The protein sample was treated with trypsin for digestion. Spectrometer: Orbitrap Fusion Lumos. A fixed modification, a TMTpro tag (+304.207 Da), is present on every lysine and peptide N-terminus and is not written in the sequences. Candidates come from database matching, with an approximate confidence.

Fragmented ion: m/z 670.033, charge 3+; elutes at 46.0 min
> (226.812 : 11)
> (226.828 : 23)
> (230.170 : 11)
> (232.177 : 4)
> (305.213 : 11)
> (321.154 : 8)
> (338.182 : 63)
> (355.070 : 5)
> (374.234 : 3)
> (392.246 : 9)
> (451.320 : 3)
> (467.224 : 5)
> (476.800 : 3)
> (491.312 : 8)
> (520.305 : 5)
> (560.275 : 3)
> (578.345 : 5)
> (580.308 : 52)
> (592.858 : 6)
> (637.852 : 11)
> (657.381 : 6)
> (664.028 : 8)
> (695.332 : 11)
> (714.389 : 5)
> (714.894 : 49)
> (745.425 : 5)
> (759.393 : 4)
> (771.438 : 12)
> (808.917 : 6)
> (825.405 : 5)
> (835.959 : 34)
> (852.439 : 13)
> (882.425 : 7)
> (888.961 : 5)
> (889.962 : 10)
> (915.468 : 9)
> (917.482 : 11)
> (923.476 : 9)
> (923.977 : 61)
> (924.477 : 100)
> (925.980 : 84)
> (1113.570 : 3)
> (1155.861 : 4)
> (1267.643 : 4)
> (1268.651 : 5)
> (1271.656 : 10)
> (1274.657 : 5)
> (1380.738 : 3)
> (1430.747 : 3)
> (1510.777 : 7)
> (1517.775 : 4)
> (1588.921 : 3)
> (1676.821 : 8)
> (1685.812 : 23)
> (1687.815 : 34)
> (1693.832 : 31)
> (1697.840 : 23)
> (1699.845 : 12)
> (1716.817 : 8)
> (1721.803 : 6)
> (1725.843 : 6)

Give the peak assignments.
305.21: tag ion, 321.15: y2-NH3, 338.18: y2, 392.25: b1, 467.22: y3, 491.31: b2, 578.35: b3, 580.31: y4, 592.86: b6 2+, 657.38: b7 2+, 664.03: precursor-H2O 3+, 695.33: y5, 714.89: b8 2+, 759.39: y10 2+, 771.44: b9 2+, 808.92: y11 2+, 835.96: b10 2+, 917.48: b11 2+, 1430.75: y9, 1517.78: y10

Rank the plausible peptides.
SVSSSKEDIEYR
ID confidence: 0.99
Next best: none in contention

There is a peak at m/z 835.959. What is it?
m/z 835.959, ion b10 2+, the first 10 residues (SVSSSKEDIE), charge 2+.

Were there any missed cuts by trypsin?
1 missed: after K6.

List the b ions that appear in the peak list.
b1, b2, b3, b6, b7, b8, b9, b10 and b11.

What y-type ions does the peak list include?
y2, y3, y4, y5, y9, y10 and y11.